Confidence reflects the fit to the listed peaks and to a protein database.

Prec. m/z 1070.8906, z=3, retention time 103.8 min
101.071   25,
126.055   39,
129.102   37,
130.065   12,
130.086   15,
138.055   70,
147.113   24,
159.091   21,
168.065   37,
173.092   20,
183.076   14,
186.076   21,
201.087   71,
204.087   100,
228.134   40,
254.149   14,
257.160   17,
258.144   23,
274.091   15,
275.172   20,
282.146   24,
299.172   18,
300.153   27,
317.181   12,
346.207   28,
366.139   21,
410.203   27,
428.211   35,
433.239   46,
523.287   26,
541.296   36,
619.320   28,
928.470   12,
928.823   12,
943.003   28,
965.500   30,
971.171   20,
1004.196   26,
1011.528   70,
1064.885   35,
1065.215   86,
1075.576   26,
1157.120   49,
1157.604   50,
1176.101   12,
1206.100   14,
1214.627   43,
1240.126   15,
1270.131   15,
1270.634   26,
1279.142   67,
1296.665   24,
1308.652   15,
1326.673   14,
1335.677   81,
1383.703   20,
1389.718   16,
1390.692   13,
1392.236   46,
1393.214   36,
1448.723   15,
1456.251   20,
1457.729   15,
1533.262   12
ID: EAVQLLEDYKHGTLRPGVTNEQLWSAQK (confidence 0.99)
Explained intensity: 74% | Protein: Sideroflexin-5 (Sfxn5, Q925N0) | Location: 64-91 | Order not shown by the fragments: E1-A2, T13-R15, P16-E21
Fragment assignments: y1 at 147.113, y2 at 275.172, y3 at 346.207, y4 at 433.239, y5 at 619.320, y13 at 1457.729, y17(2+) at 943.003, y18(2+) at 1011.528, y19(2+) at 1075.576, y20(2+) at 1157.120, y21(2+) at 1214.627, y22(2+) at 1279.142, y23(2+) at 1335.677, y24(2+) at 1392.236, y25(2+) at 1456.251, y25(3+) at 971.171, y26(3+) at 1004.196, b2 at 201.087, b3 at 300.153, b4 at 428.211, b5 at 541.296, b11 at 1326.673, b12 at 1383.703, b21(2+) at 1176.101, b22(2+) at 1240.126, b23(2+) at 1296.665, b24(2+) at 1389.718, y1-H2O at 129.102, y1-NH3 at 130.086, y2-H2O at 257.160, y2-NH3 at 258.144, y21-NH3(2+) at 1206.100, y22-H2O(2+) at 1270.131, y22-NH3(2+) at 1270.634, b2-H2O at 183.076, b3-H2O at 282.146, b4-H2O at 410.203, b5-H2O at 523.287, b11-H2O at 1308.652, a2 at 173.092, prec-H2O(3+) at 1064.885, prec-NH3(3+) at 1065.215, internal VQ at 228.134, internal PGV at 254.149, internal AVQ at 299.172, immonium Q at 101.071, immonium W at 159.091

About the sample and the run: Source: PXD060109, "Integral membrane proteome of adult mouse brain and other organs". Source organism: Mus musculus. Sample conditions: genotype: wild type; material: forebrain; extract: integral membrane fraction (carbonate-extracted); time: adult. Peptides were produced with trypsin as the protease.